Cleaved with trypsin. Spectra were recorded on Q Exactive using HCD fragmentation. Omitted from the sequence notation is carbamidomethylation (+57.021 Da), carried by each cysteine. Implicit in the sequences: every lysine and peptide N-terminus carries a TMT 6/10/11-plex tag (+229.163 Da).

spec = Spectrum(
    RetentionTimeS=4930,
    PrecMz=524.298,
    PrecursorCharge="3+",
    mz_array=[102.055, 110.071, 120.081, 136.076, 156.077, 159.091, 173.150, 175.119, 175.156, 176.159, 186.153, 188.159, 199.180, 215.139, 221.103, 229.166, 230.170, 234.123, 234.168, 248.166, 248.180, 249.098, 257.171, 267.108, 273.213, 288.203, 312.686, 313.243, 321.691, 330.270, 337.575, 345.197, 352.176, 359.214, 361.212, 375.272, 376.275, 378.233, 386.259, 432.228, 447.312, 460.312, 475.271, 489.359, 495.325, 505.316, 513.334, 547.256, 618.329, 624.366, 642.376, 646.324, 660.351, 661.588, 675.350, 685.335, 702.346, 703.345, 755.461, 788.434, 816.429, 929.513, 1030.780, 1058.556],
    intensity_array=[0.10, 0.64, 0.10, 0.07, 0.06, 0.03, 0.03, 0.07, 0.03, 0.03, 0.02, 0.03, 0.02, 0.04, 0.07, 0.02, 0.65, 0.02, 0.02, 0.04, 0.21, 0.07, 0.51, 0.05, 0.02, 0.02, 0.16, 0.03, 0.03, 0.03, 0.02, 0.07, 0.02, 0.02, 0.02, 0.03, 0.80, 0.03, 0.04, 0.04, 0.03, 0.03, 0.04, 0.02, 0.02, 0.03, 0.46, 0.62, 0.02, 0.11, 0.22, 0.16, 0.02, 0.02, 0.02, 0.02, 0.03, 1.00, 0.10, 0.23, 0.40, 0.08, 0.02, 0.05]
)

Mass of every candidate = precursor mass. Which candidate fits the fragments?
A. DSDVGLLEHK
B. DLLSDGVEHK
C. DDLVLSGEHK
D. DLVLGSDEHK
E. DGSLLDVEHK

DSDVGLLEHK, candidate A.

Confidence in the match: firm
Labelled peaks: 102.055 [immonium E] | 110.071 [immonium H] | 230.170 [intact tag] | 249.098 [EH-18 internal] | 257.171 [y_2^2] | 267.108 [EH internal] | 312.686 [y_3-18^2] | 321.691 [y_3^2] | 345.197 [b_1] | 376.275 [y_1] | 378.233 [y_4^2] | 432.228 [b_2] | 495.325 [y_2-18] | 513.334 [y_2] | 547.256 [b_3] | 618.329 [a_4] | 624.366 [y_3-18] | 642.376 [y_3] | 646.324 [b_4] | 675.350 [a_5] | 685.335 [b_5-18] | 703.345 [b_5] | 755.461 [y_4] | 788.434 [a_6] | 816.429 [b_6] | 929.513 [b_7] | 1058.556 [b_8]